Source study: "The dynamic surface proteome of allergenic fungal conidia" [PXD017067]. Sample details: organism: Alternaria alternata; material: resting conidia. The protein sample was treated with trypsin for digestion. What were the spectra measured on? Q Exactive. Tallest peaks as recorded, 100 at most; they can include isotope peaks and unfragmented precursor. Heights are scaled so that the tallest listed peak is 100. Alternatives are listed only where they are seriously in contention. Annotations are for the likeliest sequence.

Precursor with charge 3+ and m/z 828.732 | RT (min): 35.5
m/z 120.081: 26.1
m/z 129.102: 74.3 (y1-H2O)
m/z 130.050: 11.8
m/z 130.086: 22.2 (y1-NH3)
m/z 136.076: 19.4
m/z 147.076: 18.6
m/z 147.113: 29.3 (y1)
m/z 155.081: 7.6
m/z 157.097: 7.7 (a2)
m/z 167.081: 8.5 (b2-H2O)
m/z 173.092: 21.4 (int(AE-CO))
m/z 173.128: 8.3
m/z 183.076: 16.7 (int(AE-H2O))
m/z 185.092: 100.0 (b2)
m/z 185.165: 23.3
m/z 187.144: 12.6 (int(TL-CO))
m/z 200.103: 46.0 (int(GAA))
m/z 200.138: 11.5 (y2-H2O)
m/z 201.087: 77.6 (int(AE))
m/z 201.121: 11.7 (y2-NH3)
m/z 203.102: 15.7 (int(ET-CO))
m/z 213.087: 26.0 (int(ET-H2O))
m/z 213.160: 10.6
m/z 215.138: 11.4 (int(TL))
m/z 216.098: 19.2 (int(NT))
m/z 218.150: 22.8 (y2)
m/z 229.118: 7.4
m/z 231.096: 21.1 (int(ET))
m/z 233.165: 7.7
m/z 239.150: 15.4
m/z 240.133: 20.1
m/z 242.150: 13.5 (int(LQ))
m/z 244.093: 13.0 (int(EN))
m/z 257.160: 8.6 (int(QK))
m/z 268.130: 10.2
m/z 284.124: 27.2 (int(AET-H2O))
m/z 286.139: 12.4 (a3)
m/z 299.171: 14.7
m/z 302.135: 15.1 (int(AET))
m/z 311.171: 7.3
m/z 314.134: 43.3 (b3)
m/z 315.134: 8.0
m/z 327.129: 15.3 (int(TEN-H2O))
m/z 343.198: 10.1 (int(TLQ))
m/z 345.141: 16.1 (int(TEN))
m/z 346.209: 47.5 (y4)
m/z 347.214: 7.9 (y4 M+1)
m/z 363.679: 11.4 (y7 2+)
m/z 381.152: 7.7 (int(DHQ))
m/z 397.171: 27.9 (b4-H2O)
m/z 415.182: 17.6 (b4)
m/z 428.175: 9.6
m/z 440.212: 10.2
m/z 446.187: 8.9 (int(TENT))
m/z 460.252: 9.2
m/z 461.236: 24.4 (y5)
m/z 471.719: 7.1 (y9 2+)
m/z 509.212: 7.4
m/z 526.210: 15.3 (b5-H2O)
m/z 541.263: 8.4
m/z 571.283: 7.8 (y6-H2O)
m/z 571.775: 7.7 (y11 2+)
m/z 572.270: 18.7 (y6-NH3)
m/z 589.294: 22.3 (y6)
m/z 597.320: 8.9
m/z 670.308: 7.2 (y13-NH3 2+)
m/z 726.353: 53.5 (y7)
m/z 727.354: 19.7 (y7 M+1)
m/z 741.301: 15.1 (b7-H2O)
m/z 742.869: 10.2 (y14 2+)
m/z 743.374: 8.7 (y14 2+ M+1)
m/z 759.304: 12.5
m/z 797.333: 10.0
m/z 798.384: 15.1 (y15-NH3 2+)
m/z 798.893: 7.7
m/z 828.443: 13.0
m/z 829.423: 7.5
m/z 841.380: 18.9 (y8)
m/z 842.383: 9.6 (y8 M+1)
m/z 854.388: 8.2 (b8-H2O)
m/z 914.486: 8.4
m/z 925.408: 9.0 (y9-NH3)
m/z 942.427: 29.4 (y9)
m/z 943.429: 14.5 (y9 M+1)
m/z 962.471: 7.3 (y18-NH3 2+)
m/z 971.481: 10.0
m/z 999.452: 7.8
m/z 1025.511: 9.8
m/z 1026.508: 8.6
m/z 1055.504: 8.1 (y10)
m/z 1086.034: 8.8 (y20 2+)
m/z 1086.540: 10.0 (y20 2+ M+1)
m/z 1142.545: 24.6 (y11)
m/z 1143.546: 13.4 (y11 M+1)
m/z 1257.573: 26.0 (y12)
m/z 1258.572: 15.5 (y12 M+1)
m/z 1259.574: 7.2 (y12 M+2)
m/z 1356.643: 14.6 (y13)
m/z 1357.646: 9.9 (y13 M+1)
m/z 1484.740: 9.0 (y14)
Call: [Acetyl]-AAETENTLQKVDSLTDHQDGAAK
Assignment confidence: 99%
Modifications: acetylation on the N-terminus; Calculated mass: 2483.1776 Da; Bond coverage: 16 of 22; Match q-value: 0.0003; Protein match: DUF6699 domain-containing protein (AA0117_g6420, A0A4Q4NFR3); Observed mass: 2483.174 Da; Residues the ladder does not order: A1-A2, E5-Q9, G20-A21